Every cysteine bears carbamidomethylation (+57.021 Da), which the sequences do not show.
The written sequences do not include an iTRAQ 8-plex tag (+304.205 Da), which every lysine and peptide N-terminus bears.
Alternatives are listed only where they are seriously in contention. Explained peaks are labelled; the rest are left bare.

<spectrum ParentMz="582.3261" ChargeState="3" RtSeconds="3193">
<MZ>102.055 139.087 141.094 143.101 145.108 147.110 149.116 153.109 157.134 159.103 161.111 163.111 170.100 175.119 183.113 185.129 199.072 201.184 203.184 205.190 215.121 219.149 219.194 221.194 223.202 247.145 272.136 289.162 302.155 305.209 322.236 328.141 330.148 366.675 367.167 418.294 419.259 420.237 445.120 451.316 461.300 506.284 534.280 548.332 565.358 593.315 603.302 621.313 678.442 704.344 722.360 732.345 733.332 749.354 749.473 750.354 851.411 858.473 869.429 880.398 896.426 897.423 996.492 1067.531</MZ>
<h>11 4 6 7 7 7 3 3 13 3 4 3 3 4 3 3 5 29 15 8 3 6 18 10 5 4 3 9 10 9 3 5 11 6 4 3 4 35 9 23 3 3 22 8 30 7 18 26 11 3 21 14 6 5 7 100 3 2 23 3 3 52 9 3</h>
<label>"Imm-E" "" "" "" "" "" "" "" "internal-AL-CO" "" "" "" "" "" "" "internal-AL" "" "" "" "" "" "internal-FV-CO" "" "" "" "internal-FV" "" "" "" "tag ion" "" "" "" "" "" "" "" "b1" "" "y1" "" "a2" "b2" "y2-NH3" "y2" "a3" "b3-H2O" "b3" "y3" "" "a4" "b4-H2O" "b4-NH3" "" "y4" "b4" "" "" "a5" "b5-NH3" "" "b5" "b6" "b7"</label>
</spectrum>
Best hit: DNSEFVALNK [very strong]
Mods: only the fixed ones; Calculated monoisotopic mass: 1743.9617 Da; Share of listed intensity explained: 66%; Cleavages seen: 9 of 9; From protein: Polynucleotide 5'-hydroxyl-kinase NOL9 (Nol9, A0A8I5YBW7); Measured neutral mass: 1743.956 Da; Order taken from the database: none

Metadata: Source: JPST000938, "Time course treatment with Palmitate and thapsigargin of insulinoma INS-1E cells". The biological material was derived from Rattus rattus. Sample conditions: material: INS-1E insulinoma cells; strain: INS-1E. Proteolysis: trypsin. Tandem mass spectra were obtained on LTQ Orbitrap Velos by means of HCD fragmentation.